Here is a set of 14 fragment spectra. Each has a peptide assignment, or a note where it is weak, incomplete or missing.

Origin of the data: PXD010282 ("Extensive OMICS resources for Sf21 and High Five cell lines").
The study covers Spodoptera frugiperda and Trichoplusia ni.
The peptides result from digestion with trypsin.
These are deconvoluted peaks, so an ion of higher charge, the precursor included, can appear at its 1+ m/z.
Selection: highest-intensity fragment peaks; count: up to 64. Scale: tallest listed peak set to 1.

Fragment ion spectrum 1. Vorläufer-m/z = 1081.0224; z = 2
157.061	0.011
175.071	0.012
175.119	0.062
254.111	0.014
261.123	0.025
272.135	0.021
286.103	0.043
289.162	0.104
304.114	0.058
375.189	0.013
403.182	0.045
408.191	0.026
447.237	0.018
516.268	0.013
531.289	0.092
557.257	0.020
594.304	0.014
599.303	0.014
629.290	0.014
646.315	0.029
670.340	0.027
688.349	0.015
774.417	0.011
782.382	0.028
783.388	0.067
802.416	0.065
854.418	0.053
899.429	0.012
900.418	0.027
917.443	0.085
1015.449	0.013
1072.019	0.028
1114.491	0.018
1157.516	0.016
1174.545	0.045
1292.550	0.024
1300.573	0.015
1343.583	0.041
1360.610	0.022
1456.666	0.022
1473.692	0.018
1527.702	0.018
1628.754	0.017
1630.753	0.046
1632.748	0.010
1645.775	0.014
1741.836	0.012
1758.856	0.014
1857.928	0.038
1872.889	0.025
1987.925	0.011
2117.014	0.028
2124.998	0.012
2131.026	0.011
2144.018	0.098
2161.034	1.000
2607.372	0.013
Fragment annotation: 157.061 b2-H2O, 175.071 b2, 175.119 y1, 272.135 y2-NH3, 286.103 b3-H2O, 289.162 y2, 304.114 b3, 375.189 a4, 403.182 b4, 516.268 b5, 531.289 y4, 599.303 b6-H2O, 629.290 y5-NH3, 646.315 y5, 670.340 b7-H2O, 688.349 b7, 802.416 y6, 899.429 y7-H2O, 900.418 y7-NH3, 917.443 y7, 1015.449 y8-NH3, 1072.019 precursor-H2O++, 1157.516 y10-NH3, 1174.545 y10, 1343.583 y12-NH3, 1360.610 y12, 1456.666 y13-NH3, 1473.692 y13, 1527.702 y14-NH3, 1628.754 y15-NH3, 1630.753 b16, 1645.775 y15, 1741.836 y16-NH3, 1758.856 y16, 1857.928 y17, 1872.889 b18, 2161.034 precursor
Proposed peptide: SSEVLTALGEAADDRDLENR
Reliability: high, 99%
Not ruled out: none close

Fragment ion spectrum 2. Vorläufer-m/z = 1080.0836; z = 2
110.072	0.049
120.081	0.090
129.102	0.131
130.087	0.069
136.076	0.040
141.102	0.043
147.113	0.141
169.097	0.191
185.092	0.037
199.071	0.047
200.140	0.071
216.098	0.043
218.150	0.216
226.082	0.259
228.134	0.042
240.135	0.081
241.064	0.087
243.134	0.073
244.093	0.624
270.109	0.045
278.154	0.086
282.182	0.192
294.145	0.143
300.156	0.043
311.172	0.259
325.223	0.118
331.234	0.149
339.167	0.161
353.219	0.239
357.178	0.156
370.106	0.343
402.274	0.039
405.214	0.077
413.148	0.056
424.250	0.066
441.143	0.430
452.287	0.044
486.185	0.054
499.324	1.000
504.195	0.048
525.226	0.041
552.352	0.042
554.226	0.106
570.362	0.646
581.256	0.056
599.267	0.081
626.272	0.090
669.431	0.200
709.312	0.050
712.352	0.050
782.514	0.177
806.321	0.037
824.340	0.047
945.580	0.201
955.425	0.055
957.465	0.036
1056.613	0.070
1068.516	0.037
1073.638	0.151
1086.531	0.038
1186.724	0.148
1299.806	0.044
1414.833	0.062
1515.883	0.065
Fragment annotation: 129.102 y1-H2O, 130.087 y1-NH3, 136.076 imm(Y), 141.102 internal-AP-CO, 147.113 y1, 169.097 internal-AP, 200.140 y2-H2O, 216.098 a2, 218.150 y2, 226.082 b2-H2O, 228.134 internal-NI, 240.135 internal-APA, 243.134 internal-IE, 244.093 b2, 282.182 internal-PAI, 300.156 internal-IEG, 331.234 y3, 339.167 b3-H2O, 353.219 internal-APAI, 357.178 b3, 402.274 y4, 405.214 internal-LQY, 499.324 y5, 525.226 b5-H2O, 570.362 y6, 669.431 y7, 782.514 y8, 945.580 y9, 1056.613 y10-NH3, 1068.516 b10-H2O, 1073.638 y10, 1086.531 b10, 1186.724 y11, 1299.806 y12, 1414.833 y13, 1515.883 y14
Proposed peptide: ENIEGTTDLLQYLVAPAIAK
Reliability: high, 99%
Not ruled out: none close

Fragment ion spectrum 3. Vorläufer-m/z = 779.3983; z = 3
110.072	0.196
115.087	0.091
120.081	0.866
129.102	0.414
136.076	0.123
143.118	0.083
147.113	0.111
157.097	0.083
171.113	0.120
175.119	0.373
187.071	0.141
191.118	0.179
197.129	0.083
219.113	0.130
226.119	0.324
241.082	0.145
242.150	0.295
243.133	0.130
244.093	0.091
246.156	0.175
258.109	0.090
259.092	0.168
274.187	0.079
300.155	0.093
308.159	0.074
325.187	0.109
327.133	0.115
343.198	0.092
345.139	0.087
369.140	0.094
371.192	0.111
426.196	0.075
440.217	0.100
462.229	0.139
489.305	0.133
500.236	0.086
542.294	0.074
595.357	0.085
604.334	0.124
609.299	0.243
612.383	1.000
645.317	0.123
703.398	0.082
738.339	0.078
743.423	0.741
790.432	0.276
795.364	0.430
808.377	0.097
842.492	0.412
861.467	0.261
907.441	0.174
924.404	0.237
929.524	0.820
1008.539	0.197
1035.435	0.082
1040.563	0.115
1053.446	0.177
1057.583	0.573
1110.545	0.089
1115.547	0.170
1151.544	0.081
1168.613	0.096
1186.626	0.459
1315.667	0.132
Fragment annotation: 120.081 imm(F), 129.102 y1-H2O, 147.113 y1, 300.155 b3-NH3, 343.198 y6-H2O++, 489.305 y4, 542.294 b5, 604.334 y5, 703.398 y6, 790.432 y7, 861.467 y8, 1008.539 y9, 1110.545 b10
Proposed peptide: TSKPQPQVDEFAFASVDTQIK
Reliability: fairly high, 90%
Not ruled out: none close

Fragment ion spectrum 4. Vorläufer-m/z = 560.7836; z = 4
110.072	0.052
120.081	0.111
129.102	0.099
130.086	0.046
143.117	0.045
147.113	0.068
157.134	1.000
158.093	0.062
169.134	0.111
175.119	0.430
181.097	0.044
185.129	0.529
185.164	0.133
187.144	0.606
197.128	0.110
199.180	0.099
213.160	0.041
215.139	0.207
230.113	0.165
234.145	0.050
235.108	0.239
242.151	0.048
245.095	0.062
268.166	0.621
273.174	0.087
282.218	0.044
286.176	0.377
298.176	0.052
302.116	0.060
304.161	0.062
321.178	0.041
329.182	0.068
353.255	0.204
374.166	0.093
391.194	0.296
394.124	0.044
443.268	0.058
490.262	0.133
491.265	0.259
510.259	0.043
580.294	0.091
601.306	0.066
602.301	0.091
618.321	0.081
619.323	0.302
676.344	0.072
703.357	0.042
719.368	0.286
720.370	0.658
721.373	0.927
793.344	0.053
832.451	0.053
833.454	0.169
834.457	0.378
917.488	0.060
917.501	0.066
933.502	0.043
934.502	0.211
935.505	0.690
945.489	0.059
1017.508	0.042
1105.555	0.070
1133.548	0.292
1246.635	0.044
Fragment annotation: 110.072 imm(H), 120.081 imm(F), 129.102 y1-H2O, 130.086 y1-NH3, 147.113 y1, 199.180 a2, 234.145 y2, 321.178 y3, 510.259 b8++, 580.294 y6, 602.301 y12-H2O++, 1105.555 a9, 1133.548 b9, 1246.635 b10
Proposed peptide: LIEHFHQNNIPM[Oxidation]GLATSSSK
Reliability: fairly high, 90%
Not ruled out: none close

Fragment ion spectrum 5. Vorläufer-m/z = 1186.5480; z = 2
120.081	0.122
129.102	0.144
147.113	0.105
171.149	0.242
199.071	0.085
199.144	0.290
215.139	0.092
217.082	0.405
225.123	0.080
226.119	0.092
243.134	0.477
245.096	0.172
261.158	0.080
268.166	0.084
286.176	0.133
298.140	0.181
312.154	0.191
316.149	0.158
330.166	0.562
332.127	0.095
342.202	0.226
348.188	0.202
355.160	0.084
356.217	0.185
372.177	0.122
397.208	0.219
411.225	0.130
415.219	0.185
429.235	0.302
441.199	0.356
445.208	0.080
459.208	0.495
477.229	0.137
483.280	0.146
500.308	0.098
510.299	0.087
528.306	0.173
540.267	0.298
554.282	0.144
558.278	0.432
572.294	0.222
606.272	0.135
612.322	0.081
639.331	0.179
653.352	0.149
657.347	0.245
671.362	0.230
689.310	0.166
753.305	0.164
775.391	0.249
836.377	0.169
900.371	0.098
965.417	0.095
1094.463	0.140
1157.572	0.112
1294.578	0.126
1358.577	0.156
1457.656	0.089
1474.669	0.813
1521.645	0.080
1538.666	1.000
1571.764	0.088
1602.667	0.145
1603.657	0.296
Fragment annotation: 120.081 imm(F), 129.102 y1-H2O, 147.113 y1, 171.149 a2, 199.144 b2, 261.158 y2, 268.166 b3-H2O, 286.176 b3, 298.140 internal-VSE-H2O, 312.154 internal-SEL-H2O, 316.149 internal-VSE, 330.166 internal-SEL, 332.127 internal-PM[Oxidation]S, 348.188 y3, 356.217 internal-LEL, 372.177 internal-ELE, 397.208 b4-H2O, 415.219 b4, 429.235 internal-VSEL, 445.208 internal-LPM[Oxidation]S, 459.208 internal-SELE, 477.229 y4, 500.308 a5, 510.299 b5-H2O, 528.306 b5, 606.272 y5, 639.331 b6-H2O, 657.347 b6, 689.310 y6-CH4SO, 753.305 y6, 836.377 y7-CH4SO, 900.371 y7, 965.417 y8-CH4SO, 1094.463 y9-CH4SO, 1294.578 y11-CH4SO, 1358.577 y11, 1538.666 y13-CH4SO, 1602.667 y13
Proposed peptide: VVSELELPM[Oxidation]SIEEFM[Oxidation]EESNK
Reliability: high, 99%
Not ruled out: none close

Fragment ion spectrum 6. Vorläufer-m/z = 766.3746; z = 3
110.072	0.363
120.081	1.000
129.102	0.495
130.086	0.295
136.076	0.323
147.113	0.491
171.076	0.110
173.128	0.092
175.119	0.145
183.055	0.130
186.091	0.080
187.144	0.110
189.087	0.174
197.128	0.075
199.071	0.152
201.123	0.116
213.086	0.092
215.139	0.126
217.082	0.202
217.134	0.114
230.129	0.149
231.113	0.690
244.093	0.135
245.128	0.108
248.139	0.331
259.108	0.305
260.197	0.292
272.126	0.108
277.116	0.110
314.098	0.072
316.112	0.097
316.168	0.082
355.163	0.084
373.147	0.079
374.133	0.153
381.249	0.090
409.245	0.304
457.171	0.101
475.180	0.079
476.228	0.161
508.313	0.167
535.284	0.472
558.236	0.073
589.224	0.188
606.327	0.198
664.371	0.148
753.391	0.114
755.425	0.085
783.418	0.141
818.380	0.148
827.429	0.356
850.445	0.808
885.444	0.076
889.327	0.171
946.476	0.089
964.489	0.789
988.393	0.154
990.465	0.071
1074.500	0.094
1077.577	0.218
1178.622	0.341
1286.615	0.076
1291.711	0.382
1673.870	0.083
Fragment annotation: 110.072 imm(H), 120.081 imm(F), 129.102 y1-H2O, 130.086 y1-NH3, 136.076 imm(Y), 147.113 y1, 187.144 internal-IT-CO, 189.087 internal-DT-CO, 197.128 internal-IT-H2O, 199.071 internal-DT-H2O, 215.139 internal-IT, 217.082 internal-DT, 244.093 internal-DQ, 248.139 a2, 259.108 b2-NH3, 260.197 y2, 272.126 internal-DGV, 373.147 b3-H2O, 374.133 b3-NH3, 475.180 b4-NH3, 589.224 b5-H2O, 664.371 y5, 827.429 y6, 889.327 b8-H2O, 946.476 y7-H2O, 964.489 y7, 988.393 b9-H2O, 1077.577 y8, 1178.622 y9, 1291.711 y10
Proposed peptide: QFDTDQDGVITIHYEQFLK
Reliability: fairly high, 90%
Not ruled out: none close

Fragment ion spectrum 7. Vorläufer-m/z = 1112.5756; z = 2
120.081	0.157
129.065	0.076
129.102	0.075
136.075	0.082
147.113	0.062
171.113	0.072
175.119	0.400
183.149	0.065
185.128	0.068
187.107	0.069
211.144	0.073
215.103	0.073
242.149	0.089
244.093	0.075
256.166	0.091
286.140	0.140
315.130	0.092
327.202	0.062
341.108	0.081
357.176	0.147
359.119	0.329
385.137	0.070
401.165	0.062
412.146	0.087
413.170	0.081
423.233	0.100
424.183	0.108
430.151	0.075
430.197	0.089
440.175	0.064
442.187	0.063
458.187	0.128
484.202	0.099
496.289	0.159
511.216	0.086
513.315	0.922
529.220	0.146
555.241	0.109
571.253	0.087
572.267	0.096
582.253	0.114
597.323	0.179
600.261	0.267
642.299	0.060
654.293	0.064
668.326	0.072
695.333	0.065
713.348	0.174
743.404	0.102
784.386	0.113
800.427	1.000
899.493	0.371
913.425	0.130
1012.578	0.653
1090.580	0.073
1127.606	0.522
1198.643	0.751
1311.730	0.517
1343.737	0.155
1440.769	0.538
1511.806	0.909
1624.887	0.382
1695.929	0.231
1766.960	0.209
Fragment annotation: 129.065 b2, 171.113 internal-VA, 175.119 y1, 183.149 internal-PL-CO, 185.128 internal-AL, 187.107 internal-DV-CO, 211.144 internal-PL, 215.103 internal-DV, 242.149 internal-LQ, 244.093 b3, 256.166 internal-AAL, 286.140 internal-DVA, 327.202 internal-AALA, 341.108 b4-H2O, 357.176 internal-DVAA, 359.119 b4, 401.165 internal-DDVA, 440.175 b5-H2O, 458.187 b5, 496.289 y4-NH3, 511.216 b6-H2O, 513.315 y4, 529.220 b6, 572.267 a7, 582.253 b7-H2O, 600.261 b7, 695.333 b8-H2O, 713.348 b8, 743.404 y6, 784.386 b9, 800.427 y7, 899.493 y8, 913.425 b10, 1012.578 y9, 1127.606 y10, 1198.643 y11, 1311.730 y12, 1440.769 y13, 1511.806 y14, 1624.887 y15, 1695.929 y16, 1766.960 y17
Proposed peptide: AGDDVAALAELADLVGTEPLQR
Reliability: high, 99%
Not ruled out: none close

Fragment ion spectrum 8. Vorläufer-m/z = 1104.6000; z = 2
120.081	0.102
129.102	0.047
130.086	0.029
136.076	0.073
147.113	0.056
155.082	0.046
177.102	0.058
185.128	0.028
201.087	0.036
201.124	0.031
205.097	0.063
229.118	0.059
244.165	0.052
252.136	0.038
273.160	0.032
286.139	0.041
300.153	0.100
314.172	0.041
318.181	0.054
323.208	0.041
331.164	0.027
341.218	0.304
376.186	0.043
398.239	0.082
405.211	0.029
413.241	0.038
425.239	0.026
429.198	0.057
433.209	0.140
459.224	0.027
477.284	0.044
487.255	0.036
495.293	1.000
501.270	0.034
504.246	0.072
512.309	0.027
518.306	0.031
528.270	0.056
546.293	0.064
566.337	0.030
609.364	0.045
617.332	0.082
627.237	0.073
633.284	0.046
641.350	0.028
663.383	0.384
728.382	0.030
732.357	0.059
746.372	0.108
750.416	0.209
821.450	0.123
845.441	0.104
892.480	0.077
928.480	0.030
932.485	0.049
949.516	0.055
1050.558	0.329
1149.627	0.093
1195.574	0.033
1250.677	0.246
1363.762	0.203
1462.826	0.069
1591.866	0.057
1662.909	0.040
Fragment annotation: 120.081 imm(F), 129.102 y1-H2O, 130.086 y1-NH3, 147.113 y1, 155.082 internal-PG, 177.102 a2, 185.128 internal-LA, 201.087 internal-AE, 201.124 internal-TV, 205.097 b2, 229.118 internal-ID, 244.165 y2, 252.136 internal-PGP, 300.153 internal-DLA, 314.172 internal-LAE, 318.181 b3, 323.208 y3-H2O, 341.218 y3, 376.186 internal-FID, 398.239 y4, 405.211 a4, 413.241 internal-IDLA, 429.198 internal-DLAE, 433.209 b4, 495.293 y5, 546.293 b5, 617.332 b6, 663.383 y7, 746.372 b7, 750.416 y8, 821.450 y9, 845.441 b8, 932.485 y10-NH3, 949.516 y10, 1050.558 y11, 1149.627 y12, 1250.677 y13, 1363.762 y14, 1462.826 y15, 1591.866 y16, 1662.909 y17
Proposed peptide: GFIDLAEVITVTQASPAPGPPK
Reliability: high, 99%
Not ruled out: none close

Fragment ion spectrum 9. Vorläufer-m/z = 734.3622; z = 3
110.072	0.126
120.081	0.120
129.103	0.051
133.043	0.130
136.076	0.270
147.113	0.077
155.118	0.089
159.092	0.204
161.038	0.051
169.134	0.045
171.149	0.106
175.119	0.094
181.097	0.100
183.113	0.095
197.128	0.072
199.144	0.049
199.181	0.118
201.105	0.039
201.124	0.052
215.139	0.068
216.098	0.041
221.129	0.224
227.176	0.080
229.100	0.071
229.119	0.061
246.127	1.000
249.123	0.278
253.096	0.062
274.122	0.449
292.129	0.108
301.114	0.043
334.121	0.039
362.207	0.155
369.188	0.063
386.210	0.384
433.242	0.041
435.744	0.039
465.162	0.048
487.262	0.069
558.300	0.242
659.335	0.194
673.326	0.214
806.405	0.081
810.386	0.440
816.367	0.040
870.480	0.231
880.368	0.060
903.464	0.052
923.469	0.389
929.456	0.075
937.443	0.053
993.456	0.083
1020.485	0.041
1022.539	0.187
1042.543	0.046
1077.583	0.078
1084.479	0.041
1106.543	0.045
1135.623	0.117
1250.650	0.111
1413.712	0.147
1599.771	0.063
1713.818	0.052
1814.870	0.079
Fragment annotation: 110.072 imm(H), 133.043 a1, 136.076 imm(Y), 175.119 y1, 197.128 internal-LT-H2O, 199.181 internal-LL-CO, 201.124 internal-DL-CO, 215.139 internal-LT, 216.098 internal-TN, 227.176 internal-LL, 229.119 internal-DL, 246.127 a2, 274.122 b2, 301.114 internal-NGE, 369.188 y4-NH3, 465.162 internal-GEYD, 487.262 y5, 558.300 y6, 673.326 y7, 810.386 y8, 923.469 y9, 1022.539 y10, 1135.623 y11, 1250.650 y12, 1413.712 y13, 1599.771 y15, 1713.818 y16, 1814.870 y17
Proposed peptide: C[Carbamidomethyl]LLTNGEYDLVLHDATPGGR
Reliability: high, 99%
Not ruled out: none close

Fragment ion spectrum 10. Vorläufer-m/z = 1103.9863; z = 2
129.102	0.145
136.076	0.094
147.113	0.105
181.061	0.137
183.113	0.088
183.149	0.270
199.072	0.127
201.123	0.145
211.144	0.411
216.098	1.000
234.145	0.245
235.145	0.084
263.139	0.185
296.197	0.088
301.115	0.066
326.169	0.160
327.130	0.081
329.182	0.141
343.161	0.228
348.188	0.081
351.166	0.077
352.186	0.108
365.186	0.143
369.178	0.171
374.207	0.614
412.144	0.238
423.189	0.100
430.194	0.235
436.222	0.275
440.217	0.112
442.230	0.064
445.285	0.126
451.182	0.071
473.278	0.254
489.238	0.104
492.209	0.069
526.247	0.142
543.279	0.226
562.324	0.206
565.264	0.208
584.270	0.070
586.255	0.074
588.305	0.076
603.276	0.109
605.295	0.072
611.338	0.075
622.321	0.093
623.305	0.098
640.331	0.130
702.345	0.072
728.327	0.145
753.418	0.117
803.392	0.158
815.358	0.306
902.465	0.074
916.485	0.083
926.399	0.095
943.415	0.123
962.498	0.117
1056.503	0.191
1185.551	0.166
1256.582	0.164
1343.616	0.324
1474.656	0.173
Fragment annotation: 129.102 y1-H2O, 136.076 imm(Y), 147.113 y1, 199.072 b2-NH3, 216.098 b2, 234.145 y2, 329.182 b3, 365.186 y3, 369.178 b4-NH3, 436.222 y4, 442.230 internal-AELQ, 451.182 internal-SYEA, 565.264 y5, 584.270 b6-H2O, 728.327 y6, 815.358 y7, 926.399 y8-NH3, 943.415 y8, 1056.503 y9, 1185.551 y10, 1256.582 y11, 1343.616 y12, 1474.656 y13
Proposed peptide: SQLGSEMMSAELQSYEAMSK
Reliability: high, 99%
Not ruled out: none close

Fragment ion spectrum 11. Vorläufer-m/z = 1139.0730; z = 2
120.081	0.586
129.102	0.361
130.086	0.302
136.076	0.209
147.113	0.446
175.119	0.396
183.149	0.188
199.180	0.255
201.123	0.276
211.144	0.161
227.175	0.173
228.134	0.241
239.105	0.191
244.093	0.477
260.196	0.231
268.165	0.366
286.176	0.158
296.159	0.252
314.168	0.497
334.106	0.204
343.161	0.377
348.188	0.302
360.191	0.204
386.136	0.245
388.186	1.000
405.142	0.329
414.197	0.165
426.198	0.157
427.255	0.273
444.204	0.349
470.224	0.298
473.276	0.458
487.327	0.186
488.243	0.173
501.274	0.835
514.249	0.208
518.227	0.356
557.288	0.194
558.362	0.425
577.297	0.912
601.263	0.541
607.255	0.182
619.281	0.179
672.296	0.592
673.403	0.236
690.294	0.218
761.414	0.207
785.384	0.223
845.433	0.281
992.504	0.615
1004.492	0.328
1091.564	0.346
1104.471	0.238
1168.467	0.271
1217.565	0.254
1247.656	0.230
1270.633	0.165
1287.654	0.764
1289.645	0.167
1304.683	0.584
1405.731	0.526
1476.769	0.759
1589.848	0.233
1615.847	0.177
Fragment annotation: 120.081 imm(F), 129.102 y1-H2O, 130.086 y1-NH3, 136.076 imm(Y), 147.113 y1, 268.165 internal-AIT-H2O, 286.176 internal-AIT, 296.159 internal-EAI-H2O, 314.168 internal-EAI, 343.161 internal-LND, 348.188 y3, 360.191 a3, 388.186 b3, 414.197 internal-VNEA, 473.276 a4, 501.274 b4, 577.297 y5, 761.414 y7, 1004.492 y9, 1270.633 y12-NH3, 1287.654 y12
Proposed peptide: [Gln->pyro-Glu]-QYLILNDFPSVNEAITQNSK
Reliability: fairly high, 90%
Not ruled out: none close

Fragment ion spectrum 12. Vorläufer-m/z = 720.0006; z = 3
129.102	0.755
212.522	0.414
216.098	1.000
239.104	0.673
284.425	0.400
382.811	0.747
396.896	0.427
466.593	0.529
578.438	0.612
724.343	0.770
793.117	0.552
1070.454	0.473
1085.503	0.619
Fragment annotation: 129.102 y1-H2O, 216.098 b2, 724.343 y6, 1085.503 y9
Proposed peptide: TNTNNATNNKPYTPNDHNK
Reliability: low, 60%
Not ruled out: none close

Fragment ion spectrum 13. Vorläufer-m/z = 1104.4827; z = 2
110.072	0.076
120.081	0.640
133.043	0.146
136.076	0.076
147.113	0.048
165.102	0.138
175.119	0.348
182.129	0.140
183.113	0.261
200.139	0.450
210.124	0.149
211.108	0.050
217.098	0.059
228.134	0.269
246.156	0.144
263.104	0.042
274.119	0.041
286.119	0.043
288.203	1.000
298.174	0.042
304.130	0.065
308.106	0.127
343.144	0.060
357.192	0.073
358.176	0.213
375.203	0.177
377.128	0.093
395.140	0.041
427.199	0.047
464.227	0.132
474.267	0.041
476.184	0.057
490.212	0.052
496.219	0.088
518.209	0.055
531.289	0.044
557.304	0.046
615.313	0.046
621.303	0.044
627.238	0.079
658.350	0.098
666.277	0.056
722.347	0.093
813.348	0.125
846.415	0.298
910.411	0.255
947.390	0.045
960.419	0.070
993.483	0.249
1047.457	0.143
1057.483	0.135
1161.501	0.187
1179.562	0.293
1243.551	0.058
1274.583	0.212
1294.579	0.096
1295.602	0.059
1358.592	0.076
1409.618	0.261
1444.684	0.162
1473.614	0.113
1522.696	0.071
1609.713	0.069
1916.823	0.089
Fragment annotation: 120.081 imm(F), 133.043 imm(C(cam)), 175.119 y1, 200.139 a2, 210.124 b2-H2O, 211.108 b2-NH3, 228.134 b2, 288.203 y2, 308.106 internal-FC[Carbamidomethyl], 357.192 b3-H2O, 358.176 b3-NH3, 375.203 b3, 377.128 internal-FC[Carbamidomethyl]S-H2O, 395.140 internal-FC[Carbamidomethyl]S, 474.267 y4, 476.184 internal-C[Carbamidomethyl]SID, 518.209 b4-NH3, 557.304 y5-CH4SO, 621.303 y5, 658.350 y6-CH4SO, 722.347 y6, 846.415 y8-CH4SO, 910.411 y8, 947.390 b8-H2O, 993.483 y9-CH4SO, 1057.483 y9, 1179.562 y10-CH4SO, 1243.551 y10, 1358.592 y11, 1409.618 y12-CH4SO, 1473.614 y12, 1522.696 y13-CH4SO, 1916.823 y16-CH4SO
Proposed peptide: QVFC[Carbamidomethyl]SIDDWFGMTM[Oxidation]ADIR
Reliability: high, 98%
Not ruled out: none close

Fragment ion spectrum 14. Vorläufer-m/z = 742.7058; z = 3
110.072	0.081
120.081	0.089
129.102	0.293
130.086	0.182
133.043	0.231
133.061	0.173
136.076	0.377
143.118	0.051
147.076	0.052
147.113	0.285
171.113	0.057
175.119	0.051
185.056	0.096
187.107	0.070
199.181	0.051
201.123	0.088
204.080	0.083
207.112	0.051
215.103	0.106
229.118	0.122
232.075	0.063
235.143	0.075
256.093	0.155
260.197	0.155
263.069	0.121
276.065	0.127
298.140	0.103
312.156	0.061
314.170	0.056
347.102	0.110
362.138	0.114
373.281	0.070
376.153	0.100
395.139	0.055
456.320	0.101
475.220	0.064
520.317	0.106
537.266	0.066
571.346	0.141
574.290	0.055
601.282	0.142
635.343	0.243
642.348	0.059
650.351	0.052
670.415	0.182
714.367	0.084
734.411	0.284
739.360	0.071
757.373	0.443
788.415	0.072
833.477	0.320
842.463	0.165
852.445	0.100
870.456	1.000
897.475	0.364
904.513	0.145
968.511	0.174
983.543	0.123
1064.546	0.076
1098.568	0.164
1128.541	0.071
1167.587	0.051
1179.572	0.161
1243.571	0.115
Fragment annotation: 129.102 y1-H2O, 130.086 y1-NH3, 133.043 imm(C(cam)), 136.076 imm(Y), 143.118 a2, 147.113 y1, 171.113 b2, 187.107 internal-VD-CO, 201.123 internal-DL-CO, 204.080 internal-C[Carbamidomethyl]A-CO, 215.103 internal-VD, 229.118 internal-DL, 232.075 internal-C[Carbamidomethyl]A, 260.197 y2, 263.069 internal-DM[Oxidation], 276.065 internal-DC[Carbamidomethyl], 347.102 internal-DC[Carbamidomethyl]A, 362.138 internal-VDM[Oxidation], 373.281 y3, 376.153 internal-DM[Oxidation]L, 395.139 internal-C[Carbamidomethyl]AY, 456.320 y4-CH4SO, 475.220 internal-VDM[Oxidation]L, 520.317 y4, 571.346 y5-CH4SO, 635.343 y5, 642.348 b6, 670.415 y6-CH4SO, 734.411 y6, 739.360 b7-H2O, 757.373 b7, 833.477 y7-CH4SO, 842.463 a8, 852.445 b8-H2O, 870.456 b8, 897.475 y7, 904.513 y8-CH4SO, 968.511 y8, 983.543 b9, 1064.546 y9-CH4SO, 1098.568 b10, 1128.541 y9, 1179.572 y10-CH4SO, 1243.571 y10
Proposed peptide: LGVKEDDLIDC[Carbamidomethyl]AYVDM[Oxidation]LLK
Reliability: high, 99%
Not ruled out: none close